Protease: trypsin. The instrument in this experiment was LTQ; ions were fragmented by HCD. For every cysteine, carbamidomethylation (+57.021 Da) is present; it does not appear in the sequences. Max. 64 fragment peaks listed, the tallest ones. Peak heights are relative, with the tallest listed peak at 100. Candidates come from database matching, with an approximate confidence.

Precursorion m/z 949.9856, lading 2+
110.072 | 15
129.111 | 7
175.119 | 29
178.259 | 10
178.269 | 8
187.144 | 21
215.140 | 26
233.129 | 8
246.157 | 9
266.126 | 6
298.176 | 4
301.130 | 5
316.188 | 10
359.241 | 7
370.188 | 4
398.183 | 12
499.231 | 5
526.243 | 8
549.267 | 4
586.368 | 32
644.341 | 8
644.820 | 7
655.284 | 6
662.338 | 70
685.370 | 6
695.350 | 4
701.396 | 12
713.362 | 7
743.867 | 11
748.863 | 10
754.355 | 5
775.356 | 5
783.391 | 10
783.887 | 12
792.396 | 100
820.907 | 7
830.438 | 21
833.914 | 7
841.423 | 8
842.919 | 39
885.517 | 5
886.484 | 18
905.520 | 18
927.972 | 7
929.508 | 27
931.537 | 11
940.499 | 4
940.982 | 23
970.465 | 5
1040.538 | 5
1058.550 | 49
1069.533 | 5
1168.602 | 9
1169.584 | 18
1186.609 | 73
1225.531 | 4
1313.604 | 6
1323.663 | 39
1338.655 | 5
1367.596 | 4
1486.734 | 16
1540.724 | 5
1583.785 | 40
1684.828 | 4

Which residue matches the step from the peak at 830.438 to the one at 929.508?
The observed gap, 99.070, agrees with the residue mass of valine (V), 99.068.

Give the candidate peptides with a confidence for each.
1. TLTPYHQEVEDNIIAR, probability 99%

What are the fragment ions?
110.072 is imm(H), 175.119 is y1, 187.144 is a2, 215.140 is b2, 246.157 is y2, 266.126 is internal-HQ, 298.176 is b3-H2O, 301.130 is internal-YH, 316.188 is b3, 359.241 is y3, 398.183 is internal-PYH, 499.231 is internal-TPYH, 526.243 is internal-PYHQ, 586.368 is y5, 655.284 is internal-PYHQE, 662.338 is y11++, 685.370 is a6, 695.350 is b6-H2O, 701.396 is y6, 713.362 is b6, 743.867 is y12++, 754.355 is internal-PYHQEV, 783.391 is y13-H2O++, 783.887 is y13-NH3++, 792.396 is y13++, 830.438 is y7, 833.914 is y14-H2O++, 841.423 is b7, 842.919 is y14++, 929.508 is y8, 940.982 is prec-H2O++, 970.465 is b8, 1040.538 is y9-H2O, 1058.550 is y9, 1069.533 is b9, 1168.602 is y10-H2O, 1169.584 is y10-NH3, 1186.609 is y10, 1313.604 is b11, 1323.663 is y11, 1486.734 is y12, 1540.724 is b13, 1583.785 is y13, 1684.828 is y14

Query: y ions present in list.
y1, y2, y3, y5, y6, y7, y8, y9, y10, y11, y12, y13 and y14.

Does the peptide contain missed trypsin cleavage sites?
There are none.

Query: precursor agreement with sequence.
Expected m/z 949.9840; deviation +1.7 ppm.